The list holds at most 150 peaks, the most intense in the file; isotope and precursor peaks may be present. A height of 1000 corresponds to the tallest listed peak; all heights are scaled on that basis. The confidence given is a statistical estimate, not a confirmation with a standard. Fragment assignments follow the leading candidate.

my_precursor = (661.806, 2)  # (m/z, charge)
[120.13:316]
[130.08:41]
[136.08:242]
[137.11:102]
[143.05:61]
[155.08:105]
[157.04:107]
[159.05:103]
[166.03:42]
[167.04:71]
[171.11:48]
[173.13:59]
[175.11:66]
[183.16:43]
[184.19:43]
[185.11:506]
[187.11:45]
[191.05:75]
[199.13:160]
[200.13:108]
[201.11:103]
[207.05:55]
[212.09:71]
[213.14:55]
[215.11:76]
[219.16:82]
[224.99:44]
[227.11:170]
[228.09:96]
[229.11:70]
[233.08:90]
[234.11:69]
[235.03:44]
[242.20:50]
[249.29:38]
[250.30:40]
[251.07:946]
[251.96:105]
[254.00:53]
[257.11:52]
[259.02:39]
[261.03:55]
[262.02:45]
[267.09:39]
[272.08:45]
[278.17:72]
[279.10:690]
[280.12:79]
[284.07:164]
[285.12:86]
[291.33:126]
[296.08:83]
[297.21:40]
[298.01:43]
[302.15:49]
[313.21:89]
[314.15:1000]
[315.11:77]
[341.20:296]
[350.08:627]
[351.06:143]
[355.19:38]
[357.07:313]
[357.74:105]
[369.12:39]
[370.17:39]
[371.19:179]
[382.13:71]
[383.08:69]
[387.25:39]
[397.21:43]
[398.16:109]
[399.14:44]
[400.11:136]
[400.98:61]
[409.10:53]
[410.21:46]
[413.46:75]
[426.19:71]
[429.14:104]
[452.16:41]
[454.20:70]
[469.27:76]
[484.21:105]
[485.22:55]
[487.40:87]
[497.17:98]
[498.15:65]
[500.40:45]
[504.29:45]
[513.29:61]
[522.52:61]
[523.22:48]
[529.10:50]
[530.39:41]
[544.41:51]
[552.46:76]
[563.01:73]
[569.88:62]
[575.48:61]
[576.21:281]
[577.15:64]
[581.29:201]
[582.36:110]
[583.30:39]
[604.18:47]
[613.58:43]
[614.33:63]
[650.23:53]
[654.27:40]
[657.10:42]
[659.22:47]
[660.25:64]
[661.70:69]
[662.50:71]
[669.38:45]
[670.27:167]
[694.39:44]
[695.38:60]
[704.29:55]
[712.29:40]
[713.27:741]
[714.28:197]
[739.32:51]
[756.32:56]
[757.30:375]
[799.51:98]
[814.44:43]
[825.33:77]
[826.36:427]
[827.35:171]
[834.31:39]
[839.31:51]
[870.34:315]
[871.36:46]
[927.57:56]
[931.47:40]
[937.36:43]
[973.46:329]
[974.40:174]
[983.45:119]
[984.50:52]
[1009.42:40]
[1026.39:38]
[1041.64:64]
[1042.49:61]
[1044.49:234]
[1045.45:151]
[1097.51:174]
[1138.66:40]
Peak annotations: y1 +R(+10.01) at 185.11 | y2 +E at 314.15 | y3 +D at 429.14 | y4 +F at 576.21 | y5 +H at 713.27 | y5++ at 357.07 | y6 +I at 826.36 | y7 +F at 973.46 | y7++ at 487.40 | y8 +A at 1044.49 | b2 +DY at 279.10 | b3 +A at 350.08 | b4 +F at 497.17 | b8 at 1009.42 | y2-H2O at 296.08 | b2-H2O at 261.03 | a2 at 251.07 | a4 at 469.27 | imm(F) at 120.13 | imm(Y) at 136.08 | b3 iso1 at 351.06 | y4 iso1 at 577.15 | y5 iso1 at 714.28 | y6 iso1 at 827.35 | y7 iso1 at 974.40 | y8 iso1 at 1045.45
Suggested sequence: DYAFIHFDER(+10.01), probability 0.99
Modifications: a heavy SILAC label on R10; Calculated mass: 1321.5967 Da; Source protein: Heterogeneous nuclear ribonucleoprotein Q (SYNCRIP, O60506); Location: 372-381; Organism: Homo sapiens; Measured neutral mass: 1321.597 Da; Residues the ladder does not order: D1-Y2

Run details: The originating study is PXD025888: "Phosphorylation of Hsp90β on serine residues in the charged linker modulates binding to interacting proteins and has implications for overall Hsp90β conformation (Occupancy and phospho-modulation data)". Biological source: Homo sapiens. MS/MS acquired on Orbitrap Fusion. The fragment scans are low resolution (about ±0.5 m/z).